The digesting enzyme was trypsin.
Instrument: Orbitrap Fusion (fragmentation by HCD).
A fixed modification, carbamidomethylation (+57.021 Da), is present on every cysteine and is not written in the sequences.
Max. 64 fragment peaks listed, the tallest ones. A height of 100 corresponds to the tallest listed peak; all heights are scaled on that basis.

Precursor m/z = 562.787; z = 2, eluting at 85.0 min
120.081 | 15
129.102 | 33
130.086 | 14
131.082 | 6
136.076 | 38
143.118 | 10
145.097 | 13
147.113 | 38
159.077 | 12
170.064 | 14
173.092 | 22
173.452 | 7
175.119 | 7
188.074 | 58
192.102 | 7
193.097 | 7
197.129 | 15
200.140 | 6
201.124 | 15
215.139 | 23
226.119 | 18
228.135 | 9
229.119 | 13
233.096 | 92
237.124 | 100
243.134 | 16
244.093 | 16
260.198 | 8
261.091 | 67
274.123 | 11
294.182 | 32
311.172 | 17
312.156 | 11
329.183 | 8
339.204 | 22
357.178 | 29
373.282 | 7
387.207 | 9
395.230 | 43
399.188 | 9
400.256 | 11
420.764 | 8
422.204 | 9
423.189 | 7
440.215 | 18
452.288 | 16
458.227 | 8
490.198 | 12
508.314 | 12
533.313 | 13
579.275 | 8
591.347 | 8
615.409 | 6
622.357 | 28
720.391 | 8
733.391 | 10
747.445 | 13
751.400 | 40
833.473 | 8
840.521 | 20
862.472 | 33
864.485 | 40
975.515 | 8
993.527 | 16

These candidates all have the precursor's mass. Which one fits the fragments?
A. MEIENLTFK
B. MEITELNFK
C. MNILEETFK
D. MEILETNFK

Answer: A (MEIENLTFK). Matched b and y ion counts: 9 for A, 6 for B, 4 for C and 6 for D.

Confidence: 0.99
Peak assignments:
120.081	imm F
129.102	y1-H2O
130.086	y1-NH3
147.113	y1
233.096	a2
261.091	b2
294.182	y2
311.172	internal-NLT-H2O
329.183	internal-NLT
357.178	internal-IEN
395.230	y3
458.227	internal-ENLT
508.314	y4
622.357	y5
733.391	y6-H2O
751.400	y6
864.485	y7
975.515	y8-H2O
993.527	y8